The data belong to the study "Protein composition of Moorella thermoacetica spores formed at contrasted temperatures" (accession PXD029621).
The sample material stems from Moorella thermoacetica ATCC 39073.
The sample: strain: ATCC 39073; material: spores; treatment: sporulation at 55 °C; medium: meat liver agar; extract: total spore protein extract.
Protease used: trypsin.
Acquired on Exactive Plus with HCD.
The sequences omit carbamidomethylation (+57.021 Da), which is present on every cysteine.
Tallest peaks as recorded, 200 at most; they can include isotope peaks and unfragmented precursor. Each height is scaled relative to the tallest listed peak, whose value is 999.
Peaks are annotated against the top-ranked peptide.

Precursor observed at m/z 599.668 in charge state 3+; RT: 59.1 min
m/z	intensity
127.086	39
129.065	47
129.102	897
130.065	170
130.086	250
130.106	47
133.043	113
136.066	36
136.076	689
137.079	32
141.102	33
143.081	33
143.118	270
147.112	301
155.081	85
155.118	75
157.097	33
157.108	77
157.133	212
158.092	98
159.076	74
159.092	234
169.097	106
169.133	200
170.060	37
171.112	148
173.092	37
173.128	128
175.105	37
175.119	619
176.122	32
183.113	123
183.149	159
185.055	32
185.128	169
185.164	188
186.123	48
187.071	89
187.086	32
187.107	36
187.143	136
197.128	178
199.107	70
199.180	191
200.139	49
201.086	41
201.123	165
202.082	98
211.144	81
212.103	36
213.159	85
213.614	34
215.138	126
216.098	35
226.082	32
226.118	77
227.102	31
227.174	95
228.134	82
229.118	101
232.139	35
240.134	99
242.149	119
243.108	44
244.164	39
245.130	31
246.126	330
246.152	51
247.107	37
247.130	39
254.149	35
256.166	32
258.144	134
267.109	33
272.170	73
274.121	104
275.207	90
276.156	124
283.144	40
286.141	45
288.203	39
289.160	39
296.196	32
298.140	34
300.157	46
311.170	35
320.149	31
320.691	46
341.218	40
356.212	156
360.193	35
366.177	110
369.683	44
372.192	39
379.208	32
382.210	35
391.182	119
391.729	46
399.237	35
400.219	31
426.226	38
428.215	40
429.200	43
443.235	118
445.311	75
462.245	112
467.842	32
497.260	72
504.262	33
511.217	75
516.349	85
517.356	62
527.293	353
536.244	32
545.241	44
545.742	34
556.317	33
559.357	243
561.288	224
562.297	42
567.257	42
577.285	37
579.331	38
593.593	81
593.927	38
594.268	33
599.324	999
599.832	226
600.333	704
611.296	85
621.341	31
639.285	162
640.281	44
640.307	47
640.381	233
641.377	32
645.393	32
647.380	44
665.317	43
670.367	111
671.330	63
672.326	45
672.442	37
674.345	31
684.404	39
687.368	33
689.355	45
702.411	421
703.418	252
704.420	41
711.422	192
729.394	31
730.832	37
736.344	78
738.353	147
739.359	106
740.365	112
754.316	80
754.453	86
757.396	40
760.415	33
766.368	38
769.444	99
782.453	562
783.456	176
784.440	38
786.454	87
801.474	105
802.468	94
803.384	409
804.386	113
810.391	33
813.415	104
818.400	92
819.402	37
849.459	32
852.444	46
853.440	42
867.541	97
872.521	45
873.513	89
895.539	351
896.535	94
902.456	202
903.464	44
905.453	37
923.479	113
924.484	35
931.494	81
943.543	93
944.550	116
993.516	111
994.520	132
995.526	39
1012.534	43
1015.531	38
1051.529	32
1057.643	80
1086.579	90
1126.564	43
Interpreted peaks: 127.09 [b2-NH3^2]; 129.10 [y1-H2O]; 130.09 [y1-NH3]; 130.11 [y1-H2O M+1]; 147.11 [y1]; 187.09 [y3-H2O^2]; 256.17 [int(IAA)]; 258.14 [y2-H2O]; 276.16 [y2]; 286.14 [int(GLD)]; 320.69 [b5^2]; 356.21 [b6^2]; 382.21 [b3-NH3]; 391.18 [y3]; 391.73 [b7^2]; 399.24 [b3]; 504.26 [y4]; 527.29 [b4]; 561.29 [y5]; 640.38 [b5]; 671.33 [y6-H2O]; 689.36 [y6]; 711.42 [b6]; 754.45 [a7]; 782.45 [b7]; 783.46 [b7 M+1]; 803.38 [y7]; 804.39 [y7 M+1]; 867.54 [a8]; 895.54 [b8]; 896.54 [b8 M+1]; 902.46 [y8]; 903.46 [y8 M+1]; 1015.53 [y9]; 1086.58 [y10]
Top hit: RLEQIAALVNQGLDEK (confidence 99%)
PTMs: none
Chemical formula: C77H133N23O26
Calculated mass: 1795.9792 Da
Neutral mass: 1795.982 Da
Order taken from the database: R1-E3
Looks chimeric with: CLVEHVLAAVGEAGIKK, charge 3, m/z 598.67; its peaks: 274.12 [b2]; 275.21 [y2]; 445.31 [y4]; 516.35 [y5]; 645.39 [y6]; 702.41 [y7]; 872.52 [y9]; 993.52 [b9]